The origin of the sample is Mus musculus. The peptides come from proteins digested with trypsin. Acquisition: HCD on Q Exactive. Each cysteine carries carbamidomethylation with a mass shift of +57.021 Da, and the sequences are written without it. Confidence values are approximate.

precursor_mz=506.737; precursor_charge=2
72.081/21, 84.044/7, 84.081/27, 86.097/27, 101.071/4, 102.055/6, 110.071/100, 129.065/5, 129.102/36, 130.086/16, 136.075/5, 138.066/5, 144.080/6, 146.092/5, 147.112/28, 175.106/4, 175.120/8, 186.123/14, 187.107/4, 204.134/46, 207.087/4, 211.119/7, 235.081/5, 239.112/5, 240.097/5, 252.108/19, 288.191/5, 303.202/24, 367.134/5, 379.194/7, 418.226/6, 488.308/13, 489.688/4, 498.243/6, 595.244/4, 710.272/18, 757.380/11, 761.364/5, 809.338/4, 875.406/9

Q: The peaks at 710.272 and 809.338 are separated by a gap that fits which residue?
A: The match is valine (V): gap 99.066, residue mass 99.068.

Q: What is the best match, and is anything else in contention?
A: HNDLDDVGK
Posterior probability: 0.99

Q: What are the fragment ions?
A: 72.081 [imm(V)], 84.081 [imm(K-NH3)], 86.097 [imm(L/I)], 110.071 [imm(H)], 129.102 [y1-H2O], 130.086 [y1-NH3], 147.112 [y1], 186.123 [y2-H2O], 187.107 [y2-NH3], 204.134 [y2], 235.081 [b2-NH3], 252.108 [b2], 303.202 [y3], 367.134 [b3], 418.226 [y4], 595.244 [b5], 710.272 [b6], 761.364 [y7], 809.338 [b7], 875.406 [y8]

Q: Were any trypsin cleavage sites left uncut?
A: None present.

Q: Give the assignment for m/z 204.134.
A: Peak at m/z 204.134, assigned y2: the last 2 residues (GK), charge 1+.